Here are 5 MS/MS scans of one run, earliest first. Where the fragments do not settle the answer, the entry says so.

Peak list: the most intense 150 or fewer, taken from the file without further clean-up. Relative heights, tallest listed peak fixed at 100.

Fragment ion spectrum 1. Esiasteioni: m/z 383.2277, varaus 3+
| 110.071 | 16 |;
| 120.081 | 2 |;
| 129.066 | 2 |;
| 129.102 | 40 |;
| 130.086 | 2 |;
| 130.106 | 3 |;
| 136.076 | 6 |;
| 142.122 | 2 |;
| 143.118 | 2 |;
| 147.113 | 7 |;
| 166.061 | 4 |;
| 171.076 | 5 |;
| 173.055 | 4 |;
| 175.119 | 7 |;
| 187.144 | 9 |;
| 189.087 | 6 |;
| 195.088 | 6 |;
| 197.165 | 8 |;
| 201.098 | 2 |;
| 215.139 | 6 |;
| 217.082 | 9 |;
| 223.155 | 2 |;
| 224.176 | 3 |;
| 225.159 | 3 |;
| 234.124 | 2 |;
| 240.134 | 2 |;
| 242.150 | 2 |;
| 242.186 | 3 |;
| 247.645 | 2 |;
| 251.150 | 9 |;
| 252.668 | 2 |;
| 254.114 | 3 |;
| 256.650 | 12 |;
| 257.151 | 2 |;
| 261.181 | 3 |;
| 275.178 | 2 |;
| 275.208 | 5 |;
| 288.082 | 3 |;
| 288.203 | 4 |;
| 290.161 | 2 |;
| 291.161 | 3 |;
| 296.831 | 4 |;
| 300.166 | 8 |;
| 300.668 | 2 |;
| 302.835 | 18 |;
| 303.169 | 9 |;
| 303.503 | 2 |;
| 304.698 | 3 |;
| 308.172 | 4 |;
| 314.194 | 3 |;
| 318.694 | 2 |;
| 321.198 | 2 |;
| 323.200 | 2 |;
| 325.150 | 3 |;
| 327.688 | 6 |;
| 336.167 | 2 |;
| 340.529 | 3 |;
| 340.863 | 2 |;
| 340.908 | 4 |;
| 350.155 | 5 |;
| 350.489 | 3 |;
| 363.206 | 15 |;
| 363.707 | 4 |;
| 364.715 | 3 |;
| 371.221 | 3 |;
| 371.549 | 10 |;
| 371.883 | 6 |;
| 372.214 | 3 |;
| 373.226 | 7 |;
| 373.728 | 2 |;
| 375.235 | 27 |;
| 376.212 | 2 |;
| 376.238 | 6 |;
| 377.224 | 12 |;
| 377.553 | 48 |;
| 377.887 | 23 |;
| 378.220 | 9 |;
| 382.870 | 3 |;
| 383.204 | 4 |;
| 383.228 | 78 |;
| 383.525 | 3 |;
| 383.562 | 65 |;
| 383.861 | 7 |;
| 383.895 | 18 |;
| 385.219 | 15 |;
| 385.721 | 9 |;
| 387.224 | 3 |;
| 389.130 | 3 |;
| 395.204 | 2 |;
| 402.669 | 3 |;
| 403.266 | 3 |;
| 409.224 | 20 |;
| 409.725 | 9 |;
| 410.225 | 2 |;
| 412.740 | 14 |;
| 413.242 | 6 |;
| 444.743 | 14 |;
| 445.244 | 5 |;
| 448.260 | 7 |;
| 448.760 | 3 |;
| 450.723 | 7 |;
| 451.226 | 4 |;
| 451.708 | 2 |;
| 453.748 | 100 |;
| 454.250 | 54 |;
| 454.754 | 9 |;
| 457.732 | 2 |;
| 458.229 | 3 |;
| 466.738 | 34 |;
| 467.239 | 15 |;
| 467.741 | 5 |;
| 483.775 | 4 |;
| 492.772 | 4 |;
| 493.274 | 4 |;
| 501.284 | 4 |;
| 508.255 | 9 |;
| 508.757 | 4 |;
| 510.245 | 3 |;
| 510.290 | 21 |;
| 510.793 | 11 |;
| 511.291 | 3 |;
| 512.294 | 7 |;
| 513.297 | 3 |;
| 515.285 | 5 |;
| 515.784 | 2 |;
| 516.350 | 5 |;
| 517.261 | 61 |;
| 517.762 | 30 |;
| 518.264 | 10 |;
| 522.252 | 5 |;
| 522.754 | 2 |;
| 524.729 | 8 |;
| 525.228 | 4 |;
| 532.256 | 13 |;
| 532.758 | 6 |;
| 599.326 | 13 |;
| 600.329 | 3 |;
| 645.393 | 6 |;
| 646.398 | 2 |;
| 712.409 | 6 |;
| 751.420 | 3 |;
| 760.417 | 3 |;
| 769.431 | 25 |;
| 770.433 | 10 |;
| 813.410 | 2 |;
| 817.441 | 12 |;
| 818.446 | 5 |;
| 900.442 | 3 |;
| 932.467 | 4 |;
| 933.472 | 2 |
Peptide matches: {"KIHGLSHSLR": "secure"}
Elemental formula: C50H86N18O13; Measured neutral mass: 1146.661 Da
Explained peaks: y(1) 175.119, y(2) 288.203, y(3) 375.235, y(4) 512.294, y(4)(2+) 256.650, y(5) 599.326, y(5)(2+) 300.166, y(6) 712.409, y(7) 769.431, y(7)(2+) 385.219, y(8)(2+) 453.748, y(8)(3+) 302.835, y(9)(2+) 510.290, y(9)(3+) 340.529, b(2) 242.186, b(5)(2+) 275.178, b(6)(2+) 318.694, b(7)(2+) 387.224, y(4)-H2O(2+) 247.645, y(5)-H2O(2+) 291.161, y(7)-H2O 751.420, y(7)-H2O(2+) 376.212, y(8)-H2O(2+) 444.743, y(9)-H2O(2+) 501.284, b(2)-H2O 224.176, b(2)-NH3 225.159, precursor-H2O(3+) 377.224, precursor-NH3(3+) 377.553, precursor(3+) 383.228, int HG 195.088, int IH-CO 223.155, int IH 251.150, int IHG 308.172, int HGLS 395.204, Imm-H 110.071, y(4)(2+) 13C 257.151, y(5)(2+) 13C 300.668, y(8)(3+) 13C 303.169, y(8)(3+) 13C2 303.503, y(9)(3+) 13C 340.863, y(3) 13C 376.238, precursor-NH3(3+) 13C 377.887, precursor-NH3(3+) 13C2 378.220, precursor(3+) 13C 383.562, precursor(3+) 13C2 383.895, y(7)(2+) 13C 385.721, y(8)-H2O(2+) 13C 445.244, y(8)(2+) 13C 454.250, y(8)(2+) 13C2 454.754, y(9)(2+) 13C 510.793, y(9)(2+) 13C2 511.291, y(4) 13C 513.297, y(5) 13C 600.329, y(7) 13C 770.433

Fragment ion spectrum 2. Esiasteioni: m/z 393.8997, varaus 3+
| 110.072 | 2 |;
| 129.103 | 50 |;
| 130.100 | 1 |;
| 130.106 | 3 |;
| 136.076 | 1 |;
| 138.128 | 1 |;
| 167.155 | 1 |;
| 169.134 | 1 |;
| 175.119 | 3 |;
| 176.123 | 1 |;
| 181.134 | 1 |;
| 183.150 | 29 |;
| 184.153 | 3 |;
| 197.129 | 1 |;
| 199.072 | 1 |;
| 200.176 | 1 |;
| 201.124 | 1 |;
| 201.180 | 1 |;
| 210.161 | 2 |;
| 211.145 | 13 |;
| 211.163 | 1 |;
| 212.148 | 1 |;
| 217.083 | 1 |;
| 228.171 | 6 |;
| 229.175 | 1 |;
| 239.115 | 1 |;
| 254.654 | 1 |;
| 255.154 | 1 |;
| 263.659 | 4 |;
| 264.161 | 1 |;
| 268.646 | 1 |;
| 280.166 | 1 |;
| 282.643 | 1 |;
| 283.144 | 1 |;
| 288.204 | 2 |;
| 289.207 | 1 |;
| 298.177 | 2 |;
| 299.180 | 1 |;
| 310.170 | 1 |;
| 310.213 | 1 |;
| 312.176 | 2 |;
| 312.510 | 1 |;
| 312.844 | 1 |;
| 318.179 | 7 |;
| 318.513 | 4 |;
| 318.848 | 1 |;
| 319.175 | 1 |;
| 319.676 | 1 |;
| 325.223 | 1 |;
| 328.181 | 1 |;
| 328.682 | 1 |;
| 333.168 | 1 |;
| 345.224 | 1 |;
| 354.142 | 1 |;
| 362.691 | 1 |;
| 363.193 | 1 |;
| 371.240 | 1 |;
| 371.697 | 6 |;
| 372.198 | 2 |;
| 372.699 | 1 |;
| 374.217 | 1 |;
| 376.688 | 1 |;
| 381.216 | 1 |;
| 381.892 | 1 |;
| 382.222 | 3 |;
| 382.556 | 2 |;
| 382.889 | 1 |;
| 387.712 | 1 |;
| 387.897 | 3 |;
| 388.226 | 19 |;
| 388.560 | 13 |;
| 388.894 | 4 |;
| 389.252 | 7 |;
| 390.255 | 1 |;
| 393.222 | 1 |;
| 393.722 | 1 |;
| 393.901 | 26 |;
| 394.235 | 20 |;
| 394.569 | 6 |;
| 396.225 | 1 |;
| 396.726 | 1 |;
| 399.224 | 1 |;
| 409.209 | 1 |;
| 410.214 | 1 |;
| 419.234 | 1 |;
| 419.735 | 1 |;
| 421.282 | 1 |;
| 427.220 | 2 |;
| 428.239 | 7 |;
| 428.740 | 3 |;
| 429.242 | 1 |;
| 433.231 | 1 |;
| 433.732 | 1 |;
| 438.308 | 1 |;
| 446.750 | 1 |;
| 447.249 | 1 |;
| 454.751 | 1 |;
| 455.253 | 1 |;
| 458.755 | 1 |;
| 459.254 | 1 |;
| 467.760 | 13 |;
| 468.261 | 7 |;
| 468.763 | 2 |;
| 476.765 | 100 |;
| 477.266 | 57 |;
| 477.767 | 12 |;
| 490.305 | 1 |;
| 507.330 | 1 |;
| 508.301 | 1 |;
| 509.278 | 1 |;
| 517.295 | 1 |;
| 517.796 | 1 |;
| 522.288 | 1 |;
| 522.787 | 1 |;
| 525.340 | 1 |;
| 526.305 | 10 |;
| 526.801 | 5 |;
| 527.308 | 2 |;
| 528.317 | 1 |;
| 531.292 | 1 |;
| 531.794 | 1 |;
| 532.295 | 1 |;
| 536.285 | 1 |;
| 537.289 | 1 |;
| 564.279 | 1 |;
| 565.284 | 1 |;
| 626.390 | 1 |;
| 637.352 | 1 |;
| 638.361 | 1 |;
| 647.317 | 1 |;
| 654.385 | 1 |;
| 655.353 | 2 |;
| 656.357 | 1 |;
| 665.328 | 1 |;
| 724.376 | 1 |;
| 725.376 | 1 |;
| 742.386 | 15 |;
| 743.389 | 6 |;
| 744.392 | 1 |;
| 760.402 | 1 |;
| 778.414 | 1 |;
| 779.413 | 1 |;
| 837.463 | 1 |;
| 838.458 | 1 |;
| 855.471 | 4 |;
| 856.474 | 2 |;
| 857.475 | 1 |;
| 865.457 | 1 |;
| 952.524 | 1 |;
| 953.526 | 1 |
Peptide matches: {"KVPLSEHTIR": "secure"}
Elemental formula: C52H90N16O15; Measured neutral mass: 1178.677 Da
Explained peaks: y(1) 175.119, y(2) 288.204, y(3) 389.252, y(4)(2+) 263.659, y(5) 655.353, y(5)(2+) 328.181, y(6) 742.386, y(6)(2+) 371.697, y(7) 855.471, y(7)(2+) 428.239, y(8) 952.524, y(8)(2+) 476.765, y(8)(3+) 318.179, b(2) 228.171, b(3) 325.223, b(4) 438.308, b(5) 525.340, b(6) 654.385, b(7)(2+) 396.225, b(8)(2+) 446.750, y(3)-H2O 371.240, y(4)-H2O 508.301, y(4)-H2O(2+) 254.654, y(5)-H2O(2+) 319.175, y(6)-H2O 724.376, y(6)-H2O(2+) 362.691, y(7)-H2O 837.463, y(7)-H2O(2+) 419.234, y(8)-H2O(2+) 467.760, y(9)-H2O(2+) 517.295, b(2)-H2O 210.161, b(2)-NH3 211.145, b(4)-NH3 421.282, b(5)-H2O 507.330, b(6)-NH3 637.352, b(7)-NH3(2+) 387.712, a(2) 200.176, a(6) 626.390, precursor-H2O(3+) 387.897, precursor-NH3(3+) 388.226, precursor(3+) 393.901, int VP-CO 169.134, int VP 197.129, int SE-H2O 199.072, int LS 201.124, int SE 217.083, int HT 239.115, int PLS-H2O 280.166, int PLS 298.177, int VPL 310.213, int SEH 354.142, int PLSE 427.220, int PLSEH 564.279, int PLSEHT 665.328, Imm-H 110.072, y(1) 13C 176.123, a(2) 13C 201.180, b(2)-H2O 13C 211.163, b(2)-NH3 13C 212.148, b(2) 13C 229.175, y(4)-H2O(2+) 13C 255.154, y(4)(2+) 13C 264.161, y(2) 13C 289.207, int PLS 13C 299.180, y(8)(3+) 13C 318.513, y(8)(3+) 13C2 318.848, y(5)-H2O(2+) 13C 319.676, y(5)(2+) 13C 328.682, y(6)-H2O(2+) 13C 363.193, y(6)(2+) 13C 372.198, y(6)(2+) 13C2 372.699, precursor-NH3(3+) 13C 388.560, precursor-NH3(3+) 13C2 388.894, y(3) 13C 390.255, precursor(3+) 13C 394.235, precursor(3+) 13C2 394.569, b(7)(2+) 13C 396.726, y(7)-H2O(2+) 13C 419.735, y(7)(2+) 13C 428.740, y(7)(2+) 13C2 429.242, b(8)(2+) 13C 447.249, y(8)-H2O(2+) 13C 468.261, y(8)-H2O(2+) 13C2 468.763, y(8)(2+) 13C 477.266, y(8)(2+) 13C2 477.767, y(9)-H2O(2+) 13C 517.796, int PLSEH 13C 565.284, b(6)-NH3 13C 638.361, y(5) 13C 656.357, y(6)-H2O 13C 725.376, y(6) 13C 743.389, y(6) 13C2 744.392, y(7) 13C 856.474, y(7) 13C2 857.475, y(8) 13C 953.526

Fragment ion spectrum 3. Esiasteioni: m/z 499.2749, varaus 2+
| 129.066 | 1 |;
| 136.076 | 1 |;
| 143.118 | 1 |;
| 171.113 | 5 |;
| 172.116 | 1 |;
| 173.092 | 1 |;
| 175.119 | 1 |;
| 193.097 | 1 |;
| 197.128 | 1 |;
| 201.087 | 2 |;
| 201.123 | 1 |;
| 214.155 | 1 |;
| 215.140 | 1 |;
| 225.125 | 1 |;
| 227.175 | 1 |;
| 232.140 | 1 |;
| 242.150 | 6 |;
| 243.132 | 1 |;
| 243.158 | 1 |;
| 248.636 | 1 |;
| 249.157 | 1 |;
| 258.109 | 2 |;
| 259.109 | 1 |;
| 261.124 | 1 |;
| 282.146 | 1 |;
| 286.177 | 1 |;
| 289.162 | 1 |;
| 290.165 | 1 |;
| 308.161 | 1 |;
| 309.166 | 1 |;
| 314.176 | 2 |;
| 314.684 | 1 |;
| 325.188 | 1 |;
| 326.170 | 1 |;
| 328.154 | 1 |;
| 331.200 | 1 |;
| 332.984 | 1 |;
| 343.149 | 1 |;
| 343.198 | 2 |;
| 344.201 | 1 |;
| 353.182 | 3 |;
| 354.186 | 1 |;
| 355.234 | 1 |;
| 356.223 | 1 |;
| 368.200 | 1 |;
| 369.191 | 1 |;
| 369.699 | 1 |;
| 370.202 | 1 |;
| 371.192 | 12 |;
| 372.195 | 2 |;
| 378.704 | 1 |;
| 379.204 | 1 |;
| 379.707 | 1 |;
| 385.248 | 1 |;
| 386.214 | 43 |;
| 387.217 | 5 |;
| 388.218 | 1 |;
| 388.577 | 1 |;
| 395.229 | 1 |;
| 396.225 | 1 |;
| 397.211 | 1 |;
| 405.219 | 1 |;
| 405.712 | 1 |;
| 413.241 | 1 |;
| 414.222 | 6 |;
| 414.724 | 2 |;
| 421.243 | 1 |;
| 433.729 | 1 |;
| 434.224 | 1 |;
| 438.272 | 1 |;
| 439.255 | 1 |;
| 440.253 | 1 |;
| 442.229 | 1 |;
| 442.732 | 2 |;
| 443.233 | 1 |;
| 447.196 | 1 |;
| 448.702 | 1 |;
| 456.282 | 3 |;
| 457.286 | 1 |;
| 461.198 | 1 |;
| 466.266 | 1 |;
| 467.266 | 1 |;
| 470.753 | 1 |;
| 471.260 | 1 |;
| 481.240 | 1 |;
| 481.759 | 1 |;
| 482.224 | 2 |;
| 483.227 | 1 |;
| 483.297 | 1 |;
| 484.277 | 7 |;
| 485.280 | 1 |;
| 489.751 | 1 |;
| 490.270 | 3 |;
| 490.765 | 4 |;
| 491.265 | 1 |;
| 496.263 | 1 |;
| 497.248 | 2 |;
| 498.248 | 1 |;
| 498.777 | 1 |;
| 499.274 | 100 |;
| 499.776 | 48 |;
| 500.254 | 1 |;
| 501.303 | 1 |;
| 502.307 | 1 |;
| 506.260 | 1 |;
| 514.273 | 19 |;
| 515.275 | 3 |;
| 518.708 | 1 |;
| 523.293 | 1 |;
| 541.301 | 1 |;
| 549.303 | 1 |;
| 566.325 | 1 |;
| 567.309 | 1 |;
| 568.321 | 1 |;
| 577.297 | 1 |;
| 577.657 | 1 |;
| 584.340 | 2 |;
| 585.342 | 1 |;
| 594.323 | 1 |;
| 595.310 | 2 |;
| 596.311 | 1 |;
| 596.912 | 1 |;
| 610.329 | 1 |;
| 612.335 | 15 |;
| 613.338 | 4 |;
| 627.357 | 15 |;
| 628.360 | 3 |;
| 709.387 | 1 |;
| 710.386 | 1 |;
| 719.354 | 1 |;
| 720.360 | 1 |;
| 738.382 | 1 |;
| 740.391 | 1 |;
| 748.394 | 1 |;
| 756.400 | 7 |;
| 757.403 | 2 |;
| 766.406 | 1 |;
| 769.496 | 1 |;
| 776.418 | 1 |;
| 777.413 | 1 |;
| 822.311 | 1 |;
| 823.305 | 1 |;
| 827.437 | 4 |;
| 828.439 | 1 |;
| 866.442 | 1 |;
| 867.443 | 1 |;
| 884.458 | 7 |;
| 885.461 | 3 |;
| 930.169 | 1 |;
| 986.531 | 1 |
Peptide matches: {"LGAELQPGGR": "secure"}
Elemental formula: C42H72N14O14; Measured neutral mass: 996.535 Da
Explained peaks: y(1) 175.119, y(2) 232.140, y(3) 289.162, y(4) 386.214, y(5) 514.273, y(6) 627.357, y(7) 756.400, y(7)(2+) 378.704, y(8) 827.437, y(8)(2+) 414.222, y(9) 884.458, y(9)(2+) 442.732, b(2) 171.113, b(3) 242.150, b(4) 371.192, b(5) 484.277, b(6) 612.335, b(7) 709.387, b(8) 766.406, y(4)-NH3 369.191, y(5)-NH3 497.248, y(6)-NH3 610.329, y(7)-H2O(2+) 369.699, y(8)-H2O(2+) 405.219, y(8)-NH3(2+) 405.712, y(9)-H2O 866.442, y(9)-H2O(2+) 433.729, y(9)-NH3(2+) 434.224, b(4)-H2O 353.182, b(5)-H2O 466.266, b(6)-H2O 594.323, b(6)-NH3 595.310, b(8)-H2O 748.394, a(2) 143.118, a(3) 214.155, a(4) 343.198, a(5) 456.282, a(6) 584.340, precursor-H2O(2+) 490.270, precursor-NH3(2+) 490.765, precursor(2+) 499.274, int GA 129.066, int AE-CO 173.092, int AE 201.087, int EL-CO 215.140, int EL-H2O 225.125, int EL 243.132, int GAE 258.109, int LQPG 396.225, int AELQ 442.229, b(2) 13C 172.116, int GAE 13C 259.109, y(3) 13C 290.165, a(4) 13C 344.201, b(4)-H2O 13C 354.186, y(7)-H2O(2+) 13C 370.202, b(4) 13C 372.195, y(7)(2+) 13C 379.204, y(7)(2+) 13C2 379.707, y(4) 13C 387.217, y(4) 13C2 388.218, y(8)(2+) 13C 414.724, y(9)(2+) 13C 443.233, a(5) 13C 457.286, b(5)-H2O 13C 467.266, b(5) 13C 485.280, precursor-NH3(2+) 13C 491.265, y(5)-NH3 13C 498.248, precursor(2+) 13C 499.776, y(5) 13C 515.275, a(6) 13C 585.342, b(6)-NH3 13C 596.311, b(6) 13C 613.338, y(6) 13C 628.360, b(7) 13C 710.386, y(7) 13C 757.403, y(8) 13C 828.439, y(9) 13C 885.461

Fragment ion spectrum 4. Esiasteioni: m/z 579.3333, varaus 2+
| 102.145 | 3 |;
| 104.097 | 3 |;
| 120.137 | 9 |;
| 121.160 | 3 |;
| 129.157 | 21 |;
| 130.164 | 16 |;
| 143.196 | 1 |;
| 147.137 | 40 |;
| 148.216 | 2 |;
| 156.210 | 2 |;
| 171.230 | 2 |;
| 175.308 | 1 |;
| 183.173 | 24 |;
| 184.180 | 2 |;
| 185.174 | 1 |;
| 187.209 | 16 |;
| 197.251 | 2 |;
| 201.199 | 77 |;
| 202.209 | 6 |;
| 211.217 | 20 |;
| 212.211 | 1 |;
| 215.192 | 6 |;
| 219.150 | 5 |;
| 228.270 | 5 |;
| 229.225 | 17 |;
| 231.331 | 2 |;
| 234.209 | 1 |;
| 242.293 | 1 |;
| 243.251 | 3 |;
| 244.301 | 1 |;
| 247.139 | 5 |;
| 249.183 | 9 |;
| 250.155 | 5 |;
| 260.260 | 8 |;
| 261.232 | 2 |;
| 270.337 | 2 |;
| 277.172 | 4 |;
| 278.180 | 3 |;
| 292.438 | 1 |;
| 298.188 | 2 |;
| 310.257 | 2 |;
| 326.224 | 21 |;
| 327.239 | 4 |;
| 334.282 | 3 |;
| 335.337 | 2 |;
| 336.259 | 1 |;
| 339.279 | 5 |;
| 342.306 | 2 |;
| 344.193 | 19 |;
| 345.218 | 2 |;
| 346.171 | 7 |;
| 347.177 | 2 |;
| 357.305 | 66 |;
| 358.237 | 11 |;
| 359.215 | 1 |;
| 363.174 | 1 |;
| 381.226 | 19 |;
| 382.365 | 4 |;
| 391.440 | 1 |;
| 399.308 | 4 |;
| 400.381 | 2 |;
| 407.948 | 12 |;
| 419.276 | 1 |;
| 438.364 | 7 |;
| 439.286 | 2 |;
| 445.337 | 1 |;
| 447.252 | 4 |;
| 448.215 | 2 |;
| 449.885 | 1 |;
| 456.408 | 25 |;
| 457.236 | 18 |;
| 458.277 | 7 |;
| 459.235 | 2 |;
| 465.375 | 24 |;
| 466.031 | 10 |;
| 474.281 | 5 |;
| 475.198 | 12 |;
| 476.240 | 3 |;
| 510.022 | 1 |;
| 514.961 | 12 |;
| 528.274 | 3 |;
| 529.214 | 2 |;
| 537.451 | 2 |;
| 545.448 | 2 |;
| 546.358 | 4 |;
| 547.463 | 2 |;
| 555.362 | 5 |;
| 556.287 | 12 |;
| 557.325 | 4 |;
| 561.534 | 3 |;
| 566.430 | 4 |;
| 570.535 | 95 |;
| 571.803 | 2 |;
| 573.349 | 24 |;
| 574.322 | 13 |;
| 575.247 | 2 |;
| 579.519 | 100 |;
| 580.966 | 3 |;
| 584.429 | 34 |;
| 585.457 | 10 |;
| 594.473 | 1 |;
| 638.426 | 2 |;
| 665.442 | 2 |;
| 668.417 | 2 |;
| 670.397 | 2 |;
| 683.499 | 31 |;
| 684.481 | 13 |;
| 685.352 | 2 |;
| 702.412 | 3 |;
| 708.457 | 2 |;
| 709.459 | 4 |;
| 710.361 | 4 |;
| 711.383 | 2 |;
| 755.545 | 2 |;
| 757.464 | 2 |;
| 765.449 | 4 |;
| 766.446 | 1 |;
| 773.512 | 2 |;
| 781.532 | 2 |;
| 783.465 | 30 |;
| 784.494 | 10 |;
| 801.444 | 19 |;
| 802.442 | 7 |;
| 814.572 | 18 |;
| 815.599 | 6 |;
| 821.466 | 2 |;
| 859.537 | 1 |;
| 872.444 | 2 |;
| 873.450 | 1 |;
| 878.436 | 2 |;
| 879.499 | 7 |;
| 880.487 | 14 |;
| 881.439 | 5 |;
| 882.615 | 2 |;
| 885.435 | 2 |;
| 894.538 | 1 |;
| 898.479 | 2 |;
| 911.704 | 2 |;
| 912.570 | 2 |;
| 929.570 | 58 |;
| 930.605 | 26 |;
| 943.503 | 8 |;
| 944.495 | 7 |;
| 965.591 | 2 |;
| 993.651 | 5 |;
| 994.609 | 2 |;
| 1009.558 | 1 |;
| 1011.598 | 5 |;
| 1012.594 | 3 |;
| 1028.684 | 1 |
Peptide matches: {"EVDMVKVPLK": "uncertain"}
Measured neutral mass: 1156.652 Da
Explained peaks: b(8) 898.479, y(4)-NH3 439.286, y(9)-NH3 1011.598, b(8)-NH3 881.439, y(9)-NH3 13C 1012.594

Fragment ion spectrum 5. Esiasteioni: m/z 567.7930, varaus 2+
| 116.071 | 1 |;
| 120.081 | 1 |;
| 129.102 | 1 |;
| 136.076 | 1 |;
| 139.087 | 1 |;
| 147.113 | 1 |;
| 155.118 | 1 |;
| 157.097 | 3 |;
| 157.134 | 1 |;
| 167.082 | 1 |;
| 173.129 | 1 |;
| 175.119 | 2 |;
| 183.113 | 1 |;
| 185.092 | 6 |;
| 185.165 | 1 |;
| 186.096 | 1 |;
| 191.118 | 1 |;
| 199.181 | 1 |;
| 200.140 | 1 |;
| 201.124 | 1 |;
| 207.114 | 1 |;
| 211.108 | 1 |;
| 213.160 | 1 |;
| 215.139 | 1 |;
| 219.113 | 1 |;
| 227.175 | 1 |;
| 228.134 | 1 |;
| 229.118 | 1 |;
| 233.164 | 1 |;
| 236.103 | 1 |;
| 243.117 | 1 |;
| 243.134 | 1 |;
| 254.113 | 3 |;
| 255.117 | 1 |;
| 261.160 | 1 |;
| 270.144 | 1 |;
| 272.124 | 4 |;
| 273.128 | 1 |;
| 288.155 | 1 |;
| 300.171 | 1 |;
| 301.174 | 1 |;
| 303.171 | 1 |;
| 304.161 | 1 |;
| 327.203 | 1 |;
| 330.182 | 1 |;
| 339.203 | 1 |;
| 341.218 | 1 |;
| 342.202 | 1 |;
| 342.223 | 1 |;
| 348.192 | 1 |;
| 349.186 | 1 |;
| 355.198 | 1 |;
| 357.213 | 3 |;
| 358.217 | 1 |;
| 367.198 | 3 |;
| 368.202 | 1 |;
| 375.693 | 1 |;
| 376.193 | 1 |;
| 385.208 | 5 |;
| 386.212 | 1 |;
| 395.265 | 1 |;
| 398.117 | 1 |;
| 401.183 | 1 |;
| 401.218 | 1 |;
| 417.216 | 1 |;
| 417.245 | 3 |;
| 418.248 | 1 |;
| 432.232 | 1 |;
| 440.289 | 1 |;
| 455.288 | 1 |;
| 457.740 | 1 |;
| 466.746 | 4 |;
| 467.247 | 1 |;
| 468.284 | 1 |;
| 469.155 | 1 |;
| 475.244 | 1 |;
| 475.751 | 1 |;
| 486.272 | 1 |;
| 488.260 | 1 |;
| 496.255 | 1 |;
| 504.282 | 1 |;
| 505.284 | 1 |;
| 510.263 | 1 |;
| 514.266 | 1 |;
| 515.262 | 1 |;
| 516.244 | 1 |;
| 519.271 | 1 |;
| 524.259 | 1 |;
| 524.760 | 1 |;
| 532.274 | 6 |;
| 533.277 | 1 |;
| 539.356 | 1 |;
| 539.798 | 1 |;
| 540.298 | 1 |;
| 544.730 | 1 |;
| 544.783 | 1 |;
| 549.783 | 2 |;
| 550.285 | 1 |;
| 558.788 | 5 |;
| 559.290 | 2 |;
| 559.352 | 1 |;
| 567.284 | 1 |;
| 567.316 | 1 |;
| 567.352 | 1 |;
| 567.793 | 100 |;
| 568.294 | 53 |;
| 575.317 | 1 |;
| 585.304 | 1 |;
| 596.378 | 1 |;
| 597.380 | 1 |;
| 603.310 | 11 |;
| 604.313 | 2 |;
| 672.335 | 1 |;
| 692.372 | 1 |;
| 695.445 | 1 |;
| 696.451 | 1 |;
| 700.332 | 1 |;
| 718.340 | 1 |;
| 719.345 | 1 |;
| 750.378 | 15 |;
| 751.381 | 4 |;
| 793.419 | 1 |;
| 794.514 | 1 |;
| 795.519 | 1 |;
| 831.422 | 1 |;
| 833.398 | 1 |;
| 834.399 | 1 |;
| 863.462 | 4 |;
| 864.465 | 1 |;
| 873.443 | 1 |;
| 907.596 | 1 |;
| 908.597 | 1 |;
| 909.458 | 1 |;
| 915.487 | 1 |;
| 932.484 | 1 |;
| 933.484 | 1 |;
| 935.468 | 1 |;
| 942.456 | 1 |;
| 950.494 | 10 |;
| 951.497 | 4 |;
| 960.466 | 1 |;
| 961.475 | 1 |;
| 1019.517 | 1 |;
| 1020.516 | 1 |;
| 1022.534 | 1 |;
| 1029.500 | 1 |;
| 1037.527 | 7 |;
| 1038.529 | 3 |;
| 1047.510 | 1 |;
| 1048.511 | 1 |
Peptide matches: {"PSSLFADLER": "secure"}
Elemental formula: C50H79N13O17; Measured neutral mass: 1133.571 Da
Explained peaks: y(1) 175.119, y(2) 304.161, y(3) 417.245, y(6) 750.378, y(6)(2+) 375.693, y(7) 863.462, y(7)(2+) 432.232, y(8) 950.494, y(9) 1037.527, y(9)(2+) 519.271, b(2) 185.092, b(3) 272.124, b(4) 385.208, b(5) 532.274, b(6) 603.310, b(7) 718.340, b(8) 831.422, b(9) 960.466, y(8)-H2O 932.484, y(8)-H2O(2+) 466.746, y(9)-H2O 1019.517, y(9)-H2O(2+) 510.263, b(2)-H2O 167.082, b(3)-H2O 254.113, b(4)-H2O 367.198, b(5)-H2O 514.266, b(6)-H2O 585.304, b(7)-H2O 700.332, b(9)-H2O 942.456, a(2) 157.097, a(4) 357.213, a(5) 504.282, a(6) 575.317, precursor-H2O(2+) 558.788, precursor(2+) 567.793, int SL-CO 173.129, int SL-H2O 183.113, int FA-CO 191.118, int SL 201.124, int LE-CO 215.139, int FA 219.113, int DL 229.118, int LF-CO 233.164, int LE 243.134, int LF 261.160, int SSL-H2O 270.144, int SSL 288.155, int SLF-H2O 330.182, int SLF 348.192, Imm-F 120.081, b(2) 13C 186.096, b(3)-H2O 13C 255.117, b(3) 13C 273.128, a(4) 13C 358.217, b(4)-H2O 13C 368.202, y(6)(2+) 13C 376.193, b(4) 13C 386.212, y(3) 13C 418.248, y(8)-H2O(2+) 13C 467.247, a(5) 13C 505.284, b(5) 13C 533.277, precursor-H2O(2+) 13C 559.290, precursor(2+) 13C 568.294, b(6) 13C 604.313, b(7) 13C 719.345, y(6) 13C 751.381, y(7) 13C 864.465, y(8)-H2O 13C 933.484, y(8) 13C 951.497, b(9) 13C 961.475, y(9)-H2O 13C 1020.516, y(9) 13C 1038.529

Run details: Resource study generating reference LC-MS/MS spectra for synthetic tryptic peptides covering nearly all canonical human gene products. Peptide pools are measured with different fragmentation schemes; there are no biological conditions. Recorded for this sample: run type: standard. The method of fragmentation was HCD. These are synthetic peptides, not a digest.